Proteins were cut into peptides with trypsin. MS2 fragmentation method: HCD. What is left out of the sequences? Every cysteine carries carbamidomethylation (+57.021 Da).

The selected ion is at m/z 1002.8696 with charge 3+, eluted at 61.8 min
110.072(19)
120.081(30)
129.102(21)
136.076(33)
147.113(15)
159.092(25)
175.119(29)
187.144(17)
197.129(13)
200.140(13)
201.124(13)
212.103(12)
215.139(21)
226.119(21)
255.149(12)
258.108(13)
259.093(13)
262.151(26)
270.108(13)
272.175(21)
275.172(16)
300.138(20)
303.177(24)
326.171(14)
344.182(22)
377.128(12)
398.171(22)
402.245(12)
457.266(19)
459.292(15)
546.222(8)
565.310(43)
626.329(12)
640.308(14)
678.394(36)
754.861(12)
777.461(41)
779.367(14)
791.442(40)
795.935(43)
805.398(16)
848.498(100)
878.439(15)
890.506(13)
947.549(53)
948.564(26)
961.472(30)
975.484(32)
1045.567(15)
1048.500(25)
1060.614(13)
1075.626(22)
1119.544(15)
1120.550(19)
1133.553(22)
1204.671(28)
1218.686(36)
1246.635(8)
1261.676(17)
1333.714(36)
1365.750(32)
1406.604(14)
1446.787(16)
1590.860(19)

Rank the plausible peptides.
1. LTELLKQGQYSPMAIEEQVAVIYAGVR [99%]

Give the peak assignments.
Y immonium at 136.076, y1 at 175.119, a2 at 187.144, b2-H2O at 197.129, b2 at 215.139, int(PMA) at 300.138, b3-H2O at 326.171, b3 at 344.182, y4 at 402.245, b4 at 457.266, y5 at 565.310, y6 at 678.394, y7 at 777.461, y8 at 848.498, y10 at 1075.626, y11 at 1204.671, b11 at 1261.676, y12 at 1333.714, y13 at 1446.787